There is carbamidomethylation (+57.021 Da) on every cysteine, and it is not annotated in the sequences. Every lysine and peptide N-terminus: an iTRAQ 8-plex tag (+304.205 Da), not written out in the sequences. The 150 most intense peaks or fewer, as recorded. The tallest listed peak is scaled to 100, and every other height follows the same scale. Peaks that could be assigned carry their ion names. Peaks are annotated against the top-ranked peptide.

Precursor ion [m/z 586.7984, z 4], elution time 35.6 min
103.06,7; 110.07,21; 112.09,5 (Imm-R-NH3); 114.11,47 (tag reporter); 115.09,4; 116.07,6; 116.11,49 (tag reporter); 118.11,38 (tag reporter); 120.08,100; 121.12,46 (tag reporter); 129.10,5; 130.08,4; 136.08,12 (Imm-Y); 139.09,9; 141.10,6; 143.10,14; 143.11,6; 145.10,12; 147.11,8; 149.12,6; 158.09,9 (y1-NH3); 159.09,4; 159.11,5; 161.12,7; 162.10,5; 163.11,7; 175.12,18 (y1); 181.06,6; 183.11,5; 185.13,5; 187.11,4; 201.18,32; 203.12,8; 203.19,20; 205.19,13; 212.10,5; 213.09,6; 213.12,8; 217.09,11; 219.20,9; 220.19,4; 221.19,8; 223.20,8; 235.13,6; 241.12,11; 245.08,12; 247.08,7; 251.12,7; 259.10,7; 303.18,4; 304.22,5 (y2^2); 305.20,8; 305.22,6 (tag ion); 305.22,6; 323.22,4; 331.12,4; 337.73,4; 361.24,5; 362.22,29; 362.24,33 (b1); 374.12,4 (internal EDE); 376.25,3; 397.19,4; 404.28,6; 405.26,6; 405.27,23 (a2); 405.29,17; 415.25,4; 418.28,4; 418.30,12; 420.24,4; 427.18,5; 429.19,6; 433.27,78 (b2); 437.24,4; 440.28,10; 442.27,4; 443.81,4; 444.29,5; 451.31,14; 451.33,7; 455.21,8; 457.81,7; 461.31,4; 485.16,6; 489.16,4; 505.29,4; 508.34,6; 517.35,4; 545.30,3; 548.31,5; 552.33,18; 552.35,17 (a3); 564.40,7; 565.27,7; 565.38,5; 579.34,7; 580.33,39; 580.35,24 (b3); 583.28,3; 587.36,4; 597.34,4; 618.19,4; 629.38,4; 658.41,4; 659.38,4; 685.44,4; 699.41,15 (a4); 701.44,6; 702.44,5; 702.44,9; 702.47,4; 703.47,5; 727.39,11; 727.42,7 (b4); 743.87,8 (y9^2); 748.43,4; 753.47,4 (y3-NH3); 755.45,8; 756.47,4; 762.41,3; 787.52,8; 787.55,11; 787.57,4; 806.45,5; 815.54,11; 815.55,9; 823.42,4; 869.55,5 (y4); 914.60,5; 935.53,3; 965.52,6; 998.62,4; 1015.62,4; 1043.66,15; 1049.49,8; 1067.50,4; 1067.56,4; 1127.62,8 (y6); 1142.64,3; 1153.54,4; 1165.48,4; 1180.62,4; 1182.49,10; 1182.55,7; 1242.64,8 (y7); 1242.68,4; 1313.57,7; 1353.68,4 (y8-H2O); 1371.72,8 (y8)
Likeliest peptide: GAFFMDEDEEVYKR (99%)
Modified residues: only the fixed ones | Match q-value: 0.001

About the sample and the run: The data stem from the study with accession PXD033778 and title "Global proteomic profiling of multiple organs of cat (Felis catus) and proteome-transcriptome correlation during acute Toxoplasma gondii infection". Source species: Felis catus. Experimental condition: time: 7 days post-infection. enzyme=trypsin. The peptides were measured on TripleTOF 5600.